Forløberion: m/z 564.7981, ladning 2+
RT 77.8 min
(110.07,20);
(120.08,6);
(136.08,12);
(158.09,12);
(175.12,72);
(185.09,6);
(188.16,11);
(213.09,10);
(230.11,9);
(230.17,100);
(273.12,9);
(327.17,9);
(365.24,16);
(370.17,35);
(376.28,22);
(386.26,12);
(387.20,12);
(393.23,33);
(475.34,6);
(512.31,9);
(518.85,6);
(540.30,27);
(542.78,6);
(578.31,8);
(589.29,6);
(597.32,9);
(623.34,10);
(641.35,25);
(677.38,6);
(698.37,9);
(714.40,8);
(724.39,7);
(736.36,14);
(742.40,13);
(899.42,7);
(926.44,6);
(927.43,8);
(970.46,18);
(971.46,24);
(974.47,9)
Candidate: (+229.16)-YFTTPDR (confidence 0.99)
Formula: C49[13C]4H78N11[15N]O15
Monoisotopic mass: 1127.5814 Da
Error: +0.2 ppm
Share of listed intensity explained: 68%
Bonds covered: 5 of 6
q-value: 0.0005
Stretches of unproven order: P5-D6
What each peak is:
mz,ion
175.12,y(1)+
387.20,y(3)+
589.29,y(5)+
736.36,y(6)+
393.23,b(1)+
540.30,b(2)+
641.35,b(3)+
742.40,b(4)+
158.09,y(1)-NH3+
273.12,y(2)-NH3+
370.17,y(3)-NH3+
623.34,b(3)-H2O+
724.39,b(4)-H2O+
365.24,a(1)+
512.31,a(2)+
714.40,a(4)+
185.09,internal-PD-CO
213.09,internal-PD
120.08,imm. F
136.08,imm. Y
230.17,intact tag

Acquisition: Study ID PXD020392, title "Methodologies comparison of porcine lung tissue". The sample is from Sus scrofa domesticus. Recorded for this sample: material: lung tissue; tmt mix: control and hydrogen sulfide inhalation lung samples; fraction: fraction 4. The proteins had been digested by trypsin. These are HCD spectra acquired on Orbitrap Fusion Lumos.